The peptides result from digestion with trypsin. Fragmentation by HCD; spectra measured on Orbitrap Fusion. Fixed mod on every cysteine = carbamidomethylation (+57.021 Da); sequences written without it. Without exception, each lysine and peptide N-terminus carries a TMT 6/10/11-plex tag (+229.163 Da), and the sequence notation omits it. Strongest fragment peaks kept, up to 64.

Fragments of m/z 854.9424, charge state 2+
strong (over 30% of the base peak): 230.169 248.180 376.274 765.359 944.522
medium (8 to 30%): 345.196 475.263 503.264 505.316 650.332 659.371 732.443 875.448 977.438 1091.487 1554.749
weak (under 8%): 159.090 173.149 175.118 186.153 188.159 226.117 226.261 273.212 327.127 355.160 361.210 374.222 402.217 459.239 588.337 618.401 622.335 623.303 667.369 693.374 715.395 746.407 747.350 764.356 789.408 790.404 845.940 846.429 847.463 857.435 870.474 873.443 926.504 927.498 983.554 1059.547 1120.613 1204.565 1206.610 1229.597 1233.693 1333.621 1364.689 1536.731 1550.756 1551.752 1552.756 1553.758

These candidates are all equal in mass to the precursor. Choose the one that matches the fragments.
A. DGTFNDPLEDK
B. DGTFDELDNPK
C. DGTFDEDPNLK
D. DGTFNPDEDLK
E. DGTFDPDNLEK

Best fit: E

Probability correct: 99%
Peak assignments: 765.359 (b5) | 944.522 (y6) | 230.169 (cleaved tag) | 376.274 (y1) | 732.443 (y4) | 345.196 (b1) | 503.264 (b3) | 505.316 (y2) | 977.438 (b7) | 650.332 (b4) | 1091.487 (b8) | 618.401 (y3) | 402.217 (b2) | 622.335 (a4) | 847.463 (y5) | 747.350 (b5-18) | 327.127 (internal PDN) | 1059.547 (y7) | 846.429 (precursor-17^2) | 1364.689 (y10) | 927.498 (y6-17) | 1204.565 (b9) | 845.940 (precursor-18^2) | 1206.610 (y8) | 926.504 (y6-18) | 374.222 (a2)